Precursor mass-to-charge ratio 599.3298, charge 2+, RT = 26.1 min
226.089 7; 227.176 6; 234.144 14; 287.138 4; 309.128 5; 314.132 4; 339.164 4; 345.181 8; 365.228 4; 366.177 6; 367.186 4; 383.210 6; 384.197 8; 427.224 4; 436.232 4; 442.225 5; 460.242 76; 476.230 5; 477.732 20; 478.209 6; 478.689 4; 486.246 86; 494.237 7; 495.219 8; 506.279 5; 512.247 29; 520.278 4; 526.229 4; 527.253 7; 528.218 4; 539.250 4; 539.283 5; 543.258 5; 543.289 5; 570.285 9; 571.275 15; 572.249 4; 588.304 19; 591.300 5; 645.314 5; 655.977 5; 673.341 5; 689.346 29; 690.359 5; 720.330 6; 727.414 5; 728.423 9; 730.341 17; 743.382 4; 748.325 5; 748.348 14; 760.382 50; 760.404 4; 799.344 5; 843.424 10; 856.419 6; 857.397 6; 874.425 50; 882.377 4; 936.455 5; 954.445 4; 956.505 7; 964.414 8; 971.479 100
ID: LIPNATQPESK
Certainty: very high
Lower-ranked matches: none in contention
Modified residues: none; Error: +4.1 ppm; Cleavages seen: 7 of 10; Taxon: Homo sapiens; Specificity: one end was not made by the enzyme; Residues the ladder does not order: P8-E9, S10-K11
Peak annotations:
226.089 7 "n/a"; 227.176 6 "b2"; 234.144 14 "y2"; 287.138 4 "internal-NAT"; 309.128 5 "n/a"; 314.132 4 "internal-PES"; 339.164 4 "n/a"; 345.181 8 "y6++"; 365.228 4 "n/a"; 366.177 6 "n/a"; 367.186 4 "n/a"; 383.210 6 "n/a"; 384.197 8 "n/a"; 427.224 4 "n/a"; 436.232 4 "n/a"; 442.225 5 "y4-H2O"; 460.242 76 "y4"; 476.230 5 "n/a"; 477.732 20 "y9-NH3++"; 478.209 6 "n/a"; 478.689 4 "n/a"; 486.246 86 "y9++"; 494.237 7 "n/a"; 495.219 8 "n/a"; 506.279 5 "n/a"; 512.247 29 "internal-PNATQ"; 520.278 4 "n/a"; 526.229 4 "n/a"; 527.253 7 "n/a"; 528.218 4 "n/a"; 539.250 4 "n/a"; 539.283 5 "n/a"; 543.258 5 "n/a"; 543.289 5 "n/a"; 570.285 9 "y5-H2O"; 571.275 15 "y5-NH3"; 572.249 4 "n/a"; 588.304 19 "y5"; 591.300 5 "n/a"; 645.314 5 "n/a"; 655.977 5 "n/a"; 673.341 5 "n/a"; 689.346 29 "y6"; 690.359 5 "n/a"; 720.330 6 "n/a"; 727.414 5 "n/a"; 728.423 9 "n/a"; 730.341 17 "n/a"; 743.382 4 "n/a"; 748.325 5 "n/a"; 748.348 14 "n/a"; 760.382 50 "y7"; 760.404 4 "n/a"; 799.344 5 "n/a"; 843.424 10 "n/a"; 856.419 6 "y8-H2O"; 857.397 6 "y8-NH3"; 874.425 50 "y8"; 882.377 4 "n/a"; 936.455 5 "n/a"; 954.445 4 "y9-NH3"; 956.505 7 "n/a"; 964.414 8 "n/a"; 971.479 100 "y9"

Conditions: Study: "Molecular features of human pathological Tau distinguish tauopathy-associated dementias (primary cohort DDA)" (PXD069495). Sample: Homo sapiens. Experimental condition: material: cerebral cortex; clinical group: Alzheimer disease; extract: sarkosyl-insoluble fraction. The sample was digested using trypsin. Instrument for these spectra: timsTOF Pro.